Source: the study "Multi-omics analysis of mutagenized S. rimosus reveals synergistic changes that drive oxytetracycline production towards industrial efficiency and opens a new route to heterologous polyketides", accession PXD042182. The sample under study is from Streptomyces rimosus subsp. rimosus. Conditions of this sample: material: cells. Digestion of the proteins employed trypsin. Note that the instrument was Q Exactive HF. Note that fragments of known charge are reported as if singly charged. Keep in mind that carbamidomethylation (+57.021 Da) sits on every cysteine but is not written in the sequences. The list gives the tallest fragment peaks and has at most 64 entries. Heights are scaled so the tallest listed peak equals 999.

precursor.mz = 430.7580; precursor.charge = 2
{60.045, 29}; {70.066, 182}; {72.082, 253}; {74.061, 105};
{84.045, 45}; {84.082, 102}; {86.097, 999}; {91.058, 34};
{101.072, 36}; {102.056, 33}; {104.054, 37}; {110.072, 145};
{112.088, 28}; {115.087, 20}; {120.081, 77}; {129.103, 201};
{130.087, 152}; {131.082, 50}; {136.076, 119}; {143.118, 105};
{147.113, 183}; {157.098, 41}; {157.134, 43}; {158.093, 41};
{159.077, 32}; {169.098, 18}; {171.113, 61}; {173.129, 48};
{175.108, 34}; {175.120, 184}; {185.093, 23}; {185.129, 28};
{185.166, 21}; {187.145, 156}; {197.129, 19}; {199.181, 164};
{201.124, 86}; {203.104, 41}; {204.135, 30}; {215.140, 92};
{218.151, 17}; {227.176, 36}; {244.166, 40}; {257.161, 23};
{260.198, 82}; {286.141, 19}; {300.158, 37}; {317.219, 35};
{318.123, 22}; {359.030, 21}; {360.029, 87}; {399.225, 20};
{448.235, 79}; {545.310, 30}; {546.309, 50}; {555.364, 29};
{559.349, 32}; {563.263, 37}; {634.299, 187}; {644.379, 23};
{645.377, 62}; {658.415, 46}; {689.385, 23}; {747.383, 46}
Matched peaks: 147.113 is y1 +K, 260.198 is y2 +I, 559.349 is y5 +EGL, 658.415 is y6 +V, 203.104 is b2 +TT, 129.103 is y1-18, 130.087 is y1-17, 185.093 is b2-18, 74.061 is a1, 175.108 is a2, 286.141 is int(VEG), 300.158 is int(EGL), 399.225 is int(VEGL), 72.082 is immonium V, 84.045 is immonium E-18, 84.082 is immonium K-17, 86.097 is immonium L/I, 102.056 is immonium E
Likeliest peptide: TTVEGLIK (prob. 85%)
Modified residues: none | Chemical formula: C38H69N9O13 | Precursor error: -0.0 ppm | Matched intensity: 46% | Cleavages seen: 4 of 7 | Order taken from the database: E4-L6